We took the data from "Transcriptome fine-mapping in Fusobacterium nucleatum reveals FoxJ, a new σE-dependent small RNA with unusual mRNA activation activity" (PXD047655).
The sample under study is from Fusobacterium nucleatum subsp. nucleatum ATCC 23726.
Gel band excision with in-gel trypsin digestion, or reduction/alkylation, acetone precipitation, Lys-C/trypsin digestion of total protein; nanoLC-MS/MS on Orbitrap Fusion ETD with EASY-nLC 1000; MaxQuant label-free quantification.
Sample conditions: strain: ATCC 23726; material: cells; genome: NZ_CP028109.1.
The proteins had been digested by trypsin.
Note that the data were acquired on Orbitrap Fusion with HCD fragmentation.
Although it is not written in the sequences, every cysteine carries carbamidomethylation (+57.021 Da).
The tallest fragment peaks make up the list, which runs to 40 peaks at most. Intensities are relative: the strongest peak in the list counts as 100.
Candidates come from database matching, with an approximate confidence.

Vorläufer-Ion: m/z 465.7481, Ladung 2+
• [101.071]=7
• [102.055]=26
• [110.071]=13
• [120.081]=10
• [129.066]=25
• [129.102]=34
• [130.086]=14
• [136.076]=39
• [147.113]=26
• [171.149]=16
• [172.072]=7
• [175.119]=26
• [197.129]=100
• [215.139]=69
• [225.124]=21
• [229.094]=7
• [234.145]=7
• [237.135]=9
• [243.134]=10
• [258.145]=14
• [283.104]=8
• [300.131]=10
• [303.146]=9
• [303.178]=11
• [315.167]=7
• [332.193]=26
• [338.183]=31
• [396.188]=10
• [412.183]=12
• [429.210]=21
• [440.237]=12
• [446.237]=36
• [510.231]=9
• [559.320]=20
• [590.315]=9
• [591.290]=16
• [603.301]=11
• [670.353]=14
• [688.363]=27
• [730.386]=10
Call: EIEINGQK - 99%
Modified residues: none
Molecular formula: C39H67N11O15
Error: -0.2 ppm
Share of listed intensity explained: 49%
Backbone bonds with an ion: 5 of 7
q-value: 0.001
Explained peaks: 101.071 is Imm-Q, 102.055 is a1, 129.102 is y1-18, 130.086 is y1-17, 147.113 is y1, 172.072 is internal NG, 215.139 is a2, 225.124 is b2-18, 243.134 is b2, 258.145 is y2-17, 300.131 is internal NGQ, 315.167 is y3-17, 332.193 is y3, 429.210 is y4-17, 446.237 is y4, 559.320 is y5, 670.353 is y6-18, 688.363 is y6
Likely co-fragmented peptide: VHTGDPAIYGAHR, 3+, precursor 465.24. Ions: 175.119 is y1, 237.135 is b2, 338.183 is b3, 440.237 is y4, 510.231 is b5, 603.301 is y5